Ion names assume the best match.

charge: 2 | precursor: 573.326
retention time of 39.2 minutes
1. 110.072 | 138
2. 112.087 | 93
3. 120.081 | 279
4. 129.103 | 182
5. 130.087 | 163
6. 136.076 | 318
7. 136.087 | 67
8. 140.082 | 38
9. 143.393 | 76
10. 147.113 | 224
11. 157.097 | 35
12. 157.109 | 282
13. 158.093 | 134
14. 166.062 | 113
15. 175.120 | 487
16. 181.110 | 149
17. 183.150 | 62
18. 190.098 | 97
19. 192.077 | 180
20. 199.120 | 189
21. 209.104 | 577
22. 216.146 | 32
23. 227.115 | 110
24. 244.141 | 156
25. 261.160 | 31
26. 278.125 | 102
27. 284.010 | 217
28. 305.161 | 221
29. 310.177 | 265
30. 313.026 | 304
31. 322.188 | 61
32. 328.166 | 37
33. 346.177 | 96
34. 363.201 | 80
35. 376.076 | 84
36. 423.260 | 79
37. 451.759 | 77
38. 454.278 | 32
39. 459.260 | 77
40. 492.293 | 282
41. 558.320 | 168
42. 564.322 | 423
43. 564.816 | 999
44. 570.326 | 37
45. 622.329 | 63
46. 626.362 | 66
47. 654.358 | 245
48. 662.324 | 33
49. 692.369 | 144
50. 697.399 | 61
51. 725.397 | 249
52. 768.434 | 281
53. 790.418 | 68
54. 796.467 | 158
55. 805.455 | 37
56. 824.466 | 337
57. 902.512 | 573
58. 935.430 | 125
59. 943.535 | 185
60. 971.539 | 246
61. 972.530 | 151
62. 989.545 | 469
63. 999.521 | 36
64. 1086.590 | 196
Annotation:
| m/z | ion |
|---|---|
| 175.120 | y1+ +R |
| 322.188 | y2+ +F |
| 492.293 | y4+ +AV |
| 692.369 | y6+ +AE |
| 805.455 | y7+ +I |
| 902.512 | y8+ +P |
| 451.759 | y8++ |
| 989.545 | y9+ +S |
| 244.141 | b2+ +RS |
| 454.278 | b4+ +PI |
| 654.358 | b6+ +AE |
| 725.397 | b7+ +A |
| 363.201 | b7++ |
| 824.466 | b8+ +V |
| 971.539 | b9+ +F |
| 157.109 | y1-H2O+ |
| 158.093 | y1-NH3+ |
| 305.161 | y2-NH3+ |
| 227.115 | b2-NH3+ |
| 216.146 | a2+ |
| 626.362 | a6+ |
| 697.399 | a7+ |
| 796.467 | a8+ |
| 943.535 | a9+ |
| 564.322 | precursor-H2O++ |
| 564.816 | precursor-NH3++ |
| 112.087 | immonium R-NH3 |
| 120.081 | immonium F |
Suggested sequence: RSPIAEAVFR (99%)
Modified residues: none; Chemical formula: C51H84N16O14; Source protein: Low molecular weight phosphotyrosine protein phosphatase (ACP1, P24666); Observed mass: 1144.637 Da

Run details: The sample comes from Homo sapiens. Fragmentation was done with HCD.